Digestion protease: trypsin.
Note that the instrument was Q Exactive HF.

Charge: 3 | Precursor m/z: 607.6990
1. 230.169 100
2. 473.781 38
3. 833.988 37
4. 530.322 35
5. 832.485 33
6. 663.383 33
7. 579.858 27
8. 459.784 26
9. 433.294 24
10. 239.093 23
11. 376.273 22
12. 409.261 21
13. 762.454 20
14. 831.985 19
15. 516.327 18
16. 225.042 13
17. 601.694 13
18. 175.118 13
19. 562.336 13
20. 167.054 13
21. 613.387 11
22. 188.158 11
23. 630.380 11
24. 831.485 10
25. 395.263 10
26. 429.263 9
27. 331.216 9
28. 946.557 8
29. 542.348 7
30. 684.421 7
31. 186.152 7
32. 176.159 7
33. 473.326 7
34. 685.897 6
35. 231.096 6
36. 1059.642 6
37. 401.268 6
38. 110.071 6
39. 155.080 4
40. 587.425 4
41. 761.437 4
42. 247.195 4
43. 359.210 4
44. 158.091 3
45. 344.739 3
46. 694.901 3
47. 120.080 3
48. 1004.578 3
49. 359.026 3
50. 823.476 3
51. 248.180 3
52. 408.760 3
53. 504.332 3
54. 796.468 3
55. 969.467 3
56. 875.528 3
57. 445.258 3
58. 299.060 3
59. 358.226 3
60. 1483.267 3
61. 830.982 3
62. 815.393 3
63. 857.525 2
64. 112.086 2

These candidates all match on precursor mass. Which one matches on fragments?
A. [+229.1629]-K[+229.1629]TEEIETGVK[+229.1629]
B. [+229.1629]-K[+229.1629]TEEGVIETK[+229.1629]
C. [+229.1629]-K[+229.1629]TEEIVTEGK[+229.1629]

[+229.1629]-K[+229.1629]TEEIVTEGK[+229.1629], candidate C. b and y ions matched in the spectrum: 11 for A, 8 for B and 17 for C.

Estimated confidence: 0.99
Peak annotations: intact tag 230.169, b2++ 344.739, y1 376.273, b3++ 409.261, y6-H2O++ 429.263, y2 433.294, b4++ 473.781, b5++ 530.322, y3 562.336, b6++ 579.858, b1 587.425, p-H2O+++ 601.694, b7++ 630.380, y4 663.383, b8-H2O++ 685.897, b8++ 694.901, y5 762.454, y6-H2O 857.525, y6 875.528, b4 946.557, y7 1004.578, b5 1059.642